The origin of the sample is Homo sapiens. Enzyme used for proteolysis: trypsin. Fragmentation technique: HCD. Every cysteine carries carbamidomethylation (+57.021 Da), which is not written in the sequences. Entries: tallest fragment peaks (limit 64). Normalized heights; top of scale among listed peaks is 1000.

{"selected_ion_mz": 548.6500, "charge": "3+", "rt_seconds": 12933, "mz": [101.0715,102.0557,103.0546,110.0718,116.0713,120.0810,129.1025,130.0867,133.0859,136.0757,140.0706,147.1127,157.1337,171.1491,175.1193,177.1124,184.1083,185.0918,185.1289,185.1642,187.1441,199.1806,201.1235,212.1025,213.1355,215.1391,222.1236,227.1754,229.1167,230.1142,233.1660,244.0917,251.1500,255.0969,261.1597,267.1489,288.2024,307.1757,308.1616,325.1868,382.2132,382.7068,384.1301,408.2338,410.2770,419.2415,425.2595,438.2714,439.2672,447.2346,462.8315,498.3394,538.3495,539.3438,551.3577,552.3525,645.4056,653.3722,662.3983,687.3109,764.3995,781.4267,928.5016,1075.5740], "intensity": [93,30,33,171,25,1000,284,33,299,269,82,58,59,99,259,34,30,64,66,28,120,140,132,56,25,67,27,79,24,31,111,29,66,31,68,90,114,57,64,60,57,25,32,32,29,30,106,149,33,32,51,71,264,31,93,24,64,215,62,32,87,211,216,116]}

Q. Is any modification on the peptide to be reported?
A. No modifications to list.

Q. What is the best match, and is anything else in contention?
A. QTLLIFFQDLHIR
Estimated confidence: 0.99

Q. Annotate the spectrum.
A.
a1 101.07
Imm-H 110.07
Imm-F 120.08
y1 175.12
internal TL-CO 187.14
internal LL-CO 199.18
internal DL-CO 201.12
b2-H2O 212.10
y3++ 213.14
internal TL 215.14
internal LL 227.18
internal DL 229.12
b2 230.11
internal QD 244.09
internal LH 251.15
y4-NH3++ 261.16
y2 288.20
b3-H2O 325.19
y6-H2O++ 382.21
y6-NH3++ 382.71
y3-NH3 408.23
y3 425.26
b4-H2O 438.27
y4 538.35
b5-H2O 551.36
y5 653.37
y6-NH3 764.40
y6 781.43
y7 928.50
y8 1075.57